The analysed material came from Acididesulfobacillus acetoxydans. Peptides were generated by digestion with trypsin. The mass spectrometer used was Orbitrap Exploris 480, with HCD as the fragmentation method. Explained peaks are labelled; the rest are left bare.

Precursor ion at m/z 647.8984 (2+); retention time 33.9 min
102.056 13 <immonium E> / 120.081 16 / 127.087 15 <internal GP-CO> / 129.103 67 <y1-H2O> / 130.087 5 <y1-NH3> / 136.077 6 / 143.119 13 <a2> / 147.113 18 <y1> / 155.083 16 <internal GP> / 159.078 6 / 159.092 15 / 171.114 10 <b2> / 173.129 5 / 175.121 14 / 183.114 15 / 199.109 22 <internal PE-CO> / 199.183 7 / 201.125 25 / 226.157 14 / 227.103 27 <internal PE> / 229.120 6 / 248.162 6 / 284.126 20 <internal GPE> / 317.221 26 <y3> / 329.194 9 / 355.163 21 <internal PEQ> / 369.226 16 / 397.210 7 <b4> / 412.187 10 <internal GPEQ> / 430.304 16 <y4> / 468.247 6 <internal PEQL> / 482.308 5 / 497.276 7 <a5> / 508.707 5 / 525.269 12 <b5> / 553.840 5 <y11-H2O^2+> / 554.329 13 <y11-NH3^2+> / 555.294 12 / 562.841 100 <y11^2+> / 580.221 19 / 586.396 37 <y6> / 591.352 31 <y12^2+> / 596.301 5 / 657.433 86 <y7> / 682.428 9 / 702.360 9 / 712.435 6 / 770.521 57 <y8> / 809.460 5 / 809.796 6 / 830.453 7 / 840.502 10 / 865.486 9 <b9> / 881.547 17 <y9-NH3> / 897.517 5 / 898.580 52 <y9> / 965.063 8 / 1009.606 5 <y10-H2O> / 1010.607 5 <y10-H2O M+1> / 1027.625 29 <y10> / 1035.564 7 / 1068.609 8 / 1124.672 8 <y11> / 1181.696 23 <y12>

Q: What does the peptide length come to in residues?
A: 13 residues.

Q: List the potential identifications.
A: IGPEQLAGVIGLK [99%]